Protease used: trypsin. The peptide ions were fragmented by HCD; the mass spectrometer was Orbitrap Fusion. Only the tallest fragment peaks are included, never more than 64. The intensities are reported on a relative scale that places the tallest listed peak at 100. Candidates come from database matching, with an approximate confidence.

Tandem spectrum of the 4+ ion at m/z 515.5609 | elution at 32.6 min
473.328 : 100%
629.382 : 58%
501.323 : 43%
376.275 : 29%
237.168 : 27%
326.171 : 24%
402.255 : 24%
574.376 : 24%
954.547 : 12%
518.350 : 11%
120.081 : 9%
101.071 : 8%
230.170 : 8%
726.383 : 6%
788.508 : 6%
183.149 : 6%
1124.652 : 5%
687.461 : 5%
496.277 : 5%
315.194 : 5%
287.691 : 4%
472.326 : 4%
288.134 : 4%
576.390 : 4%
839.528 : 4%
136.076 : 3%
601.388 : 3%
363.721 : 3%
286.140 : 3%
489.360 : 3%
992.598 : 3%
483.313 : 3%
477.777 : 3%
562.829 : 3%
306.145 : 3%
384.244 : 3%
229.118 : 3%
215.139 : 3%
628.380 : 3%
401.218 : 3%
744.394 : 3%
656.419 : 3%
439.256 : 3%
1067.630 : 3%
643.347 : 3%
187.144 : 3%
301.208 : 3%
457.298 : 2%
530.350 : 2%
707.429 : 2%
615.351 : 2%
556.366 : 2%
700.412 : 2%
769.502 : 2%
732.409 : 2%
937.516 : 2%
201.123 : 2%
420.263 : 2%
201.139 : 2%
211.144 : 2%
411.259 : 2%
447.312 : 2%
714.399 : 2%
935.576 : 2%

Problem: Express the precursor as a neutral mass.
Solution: 2058.214 Da, found by subtracting 1.00728 from the m/z and multiplying the difference by 4.

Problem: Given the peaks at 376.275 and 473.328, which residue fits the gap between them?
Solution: The spacing comes out at 97.053. That corresponds to proline (P), residue mass 97.053.

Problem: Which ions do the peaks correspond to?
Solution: 101.071 [imm. Q] | 120.081 [imm. F] | 183.149 [internal PL-CO] | 187.144 [internal TI-CO] | 201.123 [internal TV] | 211.144 [internal PL] | 215.139 [internal TI] | 229.118 [internal LD] | 230.170 [intact tag] | 237.168 [y2++] | 286.140 [internal DLG] | 287.691 [y3++] | 288.134 [internal GFT-H2O] | 301.208 [b1+] | 306.145 [internal GFT] | 326.171 [internal PLD] | 376.275 [y1+] | 384.244 [b2-H2O+] | 402.255 [b2+] | 439.256 [internal PLDL] | 473.328 [y2+] | 483.313 [b3-H2O+] | 496.277 [internal PLDLG] | 501.323 [b3+] | 556.366 [y3-H2O+] | 574.376 [y3+] | 601.388 [a4+] | 629.382 [b4+] | 643.347 [internal PLDLGF] | 687.461 [y4+] | 788.508 [y5+] | 935.576 [y6+] | 937.516 [b7-NH3+] | 954.547 [b7+] | 992.598 [y7+] | 1067.630 [b8+] | 1124.652 [b9+]

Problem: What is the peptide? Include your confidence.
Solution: (tmt)-ATVQPLDLGFTITPK(tmt) (confidence 0.99)

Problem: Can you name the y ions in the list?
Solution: y1, y2, y3, y4, y5, y6 and y7.

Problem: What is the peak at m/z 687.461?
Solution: The signal at m/z 687.461 corresponds to y4+, namely the last 4 residues (ITPK), charge 1+.

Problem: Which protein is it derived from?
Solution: Leucine-rich repeat-containing protein 37A (LRRC37A, A6NMS7), residues 661 to 675 (shared; other genes: 2).

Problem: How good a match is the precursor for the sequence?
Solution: Theoretical m/z = 515.5605, thus error = +0.7 ppm.